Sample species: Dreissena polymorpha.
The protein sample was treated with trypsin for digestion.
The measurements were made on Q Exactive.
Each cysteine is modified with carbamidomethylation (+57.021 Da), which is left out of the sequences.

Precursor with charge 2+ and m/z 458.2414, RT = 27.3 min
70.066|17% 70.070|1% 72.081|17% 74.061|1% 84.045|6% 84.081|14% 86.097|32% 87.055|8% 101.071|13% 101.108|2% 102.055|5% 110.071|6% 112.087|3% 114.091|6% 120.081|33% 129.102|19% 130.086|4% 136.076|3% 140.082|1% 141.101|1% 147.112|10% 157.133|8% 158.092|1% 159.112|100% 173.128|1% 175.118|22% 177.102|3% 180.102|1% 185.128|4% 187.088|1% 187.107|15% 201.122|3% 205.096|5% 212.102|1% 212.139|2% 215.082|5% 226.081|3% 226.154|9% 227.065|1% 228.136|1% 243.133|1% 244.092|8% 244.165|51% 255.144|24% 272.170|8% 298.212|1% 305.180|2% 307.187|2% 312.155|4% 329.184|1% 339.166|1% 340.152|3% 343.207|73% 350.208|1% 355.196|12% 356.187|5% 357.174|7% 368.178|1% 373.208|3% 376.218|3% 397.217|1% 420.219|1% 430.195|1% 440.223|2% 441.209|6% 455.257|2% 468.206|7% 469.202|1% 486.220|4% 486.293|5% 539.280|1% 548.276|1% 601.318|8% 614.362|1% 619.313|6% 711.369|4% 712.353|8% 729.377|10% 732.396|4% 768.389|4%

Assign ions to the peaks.
147.112: y1 +K, 244.165: y2 +P, 373.208: y3 +E, 486.293: y4 +I, 601.318: y5 +D, 729.377: y6 +Q, 187.107: b2 +SV, 430.195: b4 +QD, 129.102: y1-H2O, 130.086: y1-NH3, 226.154: y2-H2O, 355.196: y3-H2O, 711.369: y6-H2O, 712.353: y6-NH3, 159.112: a2, 243.133: int. IE, 244.092: int. QD, 357.174: int. QDI, 486.220: int. QDIE, 70.066: imm P, 72.081: imm V, 84.045: imm E-H2O, 84.081: imm K-NH3, 86.097: imm L/I, 101.071: imm Q, 101.108: imm K, 102.055: imm E

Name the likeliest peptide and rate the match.
SVQDIEPK (confident)

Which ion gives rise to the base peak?
m/z 159.112 is a2: the first 2 residues (SV), charge 1+, minus CO.

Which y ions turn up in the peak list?
y1, y2, y3, y4, y5 and y6.